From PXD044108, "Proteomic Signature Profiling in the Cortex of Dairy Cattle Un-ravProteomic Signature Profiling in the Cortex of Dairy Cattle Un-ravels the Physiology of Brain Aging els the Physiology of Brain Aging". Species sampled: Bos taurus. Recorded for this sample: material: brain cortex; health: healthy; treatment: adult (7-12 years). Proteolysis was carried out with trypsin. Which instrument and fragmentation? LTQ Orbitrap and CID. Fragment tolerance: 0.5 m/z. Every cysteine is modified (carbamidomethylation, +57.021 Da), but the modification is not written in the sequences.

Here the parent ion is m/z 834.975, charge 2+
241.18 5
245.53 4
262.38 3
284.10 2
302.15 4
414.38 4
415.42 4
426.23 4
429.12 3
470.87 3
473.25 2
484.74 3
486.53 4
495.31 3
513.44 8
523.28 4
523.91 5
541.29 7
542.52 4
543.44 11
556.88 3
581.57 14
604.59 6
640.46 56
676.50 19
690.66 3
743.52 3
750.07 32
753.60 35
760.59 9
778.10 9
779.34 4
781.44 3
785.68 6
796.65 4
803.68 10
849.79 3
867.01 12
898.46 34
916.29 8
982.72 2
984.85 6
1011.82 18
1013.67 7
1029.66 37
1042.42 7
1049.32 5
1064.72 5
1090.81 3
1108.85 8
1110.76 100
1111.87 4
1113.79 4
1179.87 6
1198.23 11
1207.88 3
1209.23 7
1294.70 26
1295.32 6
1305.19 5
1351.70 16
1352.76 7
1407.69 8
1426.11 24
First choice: IGFGPSPFLLPEGLPK, very high, 99%
Explained intensity: 68%
Bond coverage: 10 of 15
Source protein: Neurofilament heavy polypeptide (NEFH, A0AAA9TL86)
Residues: 406-421
Peak labels:
241.18 5 ?
245.53 4 ?
262.38 3 ?
284.10 2 ?
302.15 4 ?
414.38 4 y4+
415.42 4 ?
426.23 4 ?
429.12 3 ?
470.87 3 ?
473.25 2 ?
484.74 3 ?
486.53 4 ?
495.31 3 ?
513.44 8 ?
523.28 4 ?
523.91 5 ?
541.29 7 b6-H2O+
542.52 4 ?
543.44 11 y5+
556.88 3 ?
581.57 14 ?
604.59 6 ?
640.46 56 y6+
676.50 19 y13++
690.66 3 ?
743.52 3 ?
750.07 32 y14++
753.60 35 y7+
760.59 9 ?
778.10 9 ?
779.34 4 ?
781.44 3 ?
785.68 6 ?
796.65 4 ?
803.68 10 b8+
849.79 3 ?
867.01 12 ?
898.46 34 b9-H2O+
916.29 8 ?
982.72 2 ?
984.85 6 ?
1011.82 18 b10-H2O+
1013.67 7 y9+
1029.66 37 b10+
1042.42 7 ?
1049.32 5 ?
1064.72 5 ?
1090.81 3 ?
1108.85 8 b11-H2O+
1110.76 100 y10+
1111.87 4 y10+ 13C
1113.79 4 ?
1179.87 6 y11-H2O+
1198.23 11 ?
1207.88 3 ?
1209.23 7 ?
1294.70 26 y12+ or b13-H2O+
1295.32 6 ?
1305.19 5 ?
1351.70 16 y13+
1352.76 7 y13+ 13C
1407.69 8 b14-H2O+
1426.11 24 b14+